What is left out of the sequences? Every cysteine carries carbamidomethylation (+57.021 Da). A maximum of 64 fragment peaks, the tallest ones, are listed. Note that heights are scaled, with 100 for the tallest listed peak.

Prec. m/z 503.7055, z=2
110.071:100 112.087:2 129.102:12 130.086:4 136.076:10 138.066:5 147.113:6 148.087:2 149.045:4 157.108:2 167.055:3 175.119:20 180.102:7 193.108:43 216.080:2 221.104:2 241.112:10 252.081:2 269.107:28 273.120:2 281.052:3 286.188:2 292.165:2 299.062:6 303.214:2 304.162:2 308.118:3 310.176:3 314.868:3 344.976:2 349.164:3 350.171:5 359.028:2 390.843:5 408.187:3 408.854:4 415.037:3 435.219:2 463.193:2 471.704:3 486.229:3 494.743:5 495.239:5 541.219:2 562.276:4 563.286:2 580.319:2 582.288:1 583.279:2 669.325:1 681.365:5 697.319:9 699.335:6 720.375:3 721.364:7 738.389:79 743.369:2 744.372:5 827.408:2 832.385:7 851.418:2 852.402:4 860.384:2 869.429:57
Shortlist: {"CM[Oxidation]HCINR": "very likely, 85%", "other": "long shot, 15%"}
Matched intensity: 26%
Cleavages seen: 3 of 6
Interpreted peaks: 175.119 -> y(1), 562.276 -> y(4), 699.335 -> y(5), 350.171 -> y(5)²⁺, 157.108 -> y(1)-H2O, 471.704 -> prec-CH4SO²⁺, 110.071 -> imm H, 112.087 -> imm R-NH3
Likely co-fragmented peptide: RHMGTNYK, 2+, precursor 503.75. Ions: 147.113 -> y(1), 310.176 -> y(2), 582.288 -> y(5), 583.279 -> b(5), 697.319 -> b(6), 860.384 -> b(7)

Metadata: Digested with trypsin. MS2 spectra: HCD, acquired on Orbitrap Exploris 480.